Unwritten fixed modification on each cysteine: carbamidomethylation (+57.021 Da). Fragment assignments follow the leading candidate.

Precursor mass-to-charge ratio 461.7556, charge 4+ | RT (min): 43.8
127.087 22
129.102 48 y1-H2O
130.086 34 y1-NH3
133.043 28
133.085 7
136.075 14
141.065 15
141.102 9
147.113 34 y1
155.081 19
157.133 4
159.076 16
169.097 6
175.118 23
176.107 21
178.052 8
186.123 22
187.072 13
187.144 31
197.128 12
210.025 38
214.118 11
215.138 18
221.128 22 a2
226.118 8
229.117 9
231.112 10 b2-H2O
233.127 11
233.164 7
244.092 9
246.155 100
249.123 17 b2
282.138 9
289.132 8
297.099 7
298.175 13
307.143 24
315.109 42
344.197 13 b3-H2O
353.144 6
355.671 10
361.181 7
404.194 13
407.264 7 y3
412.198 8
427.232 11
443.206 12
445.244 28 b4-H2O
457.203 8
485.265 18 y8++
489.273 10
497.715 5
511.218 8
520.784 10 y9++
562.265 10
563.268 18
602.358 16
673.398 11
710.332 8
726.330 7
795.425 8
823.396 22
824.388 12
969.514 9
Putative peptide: FTITIIDAPGHRDFIK
Confidence: 0.90
Also possible: none close
Mods: none; Formula: C86H134N22O23; Calculated monoisotopic mass: 1842.9992 Da; Mass error: -3.2 ppm; Explained intensity: 23%; Bonds covered: 5 of 15; Observed mass: 1842.993 Da; Residues whose order the peaks leave open: F1-T2, I3-D7, P9-D13, F14-I15

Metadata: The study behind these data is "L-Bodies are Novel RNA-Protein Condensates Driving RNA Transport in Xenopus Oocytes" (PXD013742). Sample organism: Xenopus laevis. Experimental condition: material: oocyte lysate, cross-linked, size-exclusion void-volume fractions; time: stage II oocyte. The proteins underwent trypsin digestion. The data come from Q Exactive.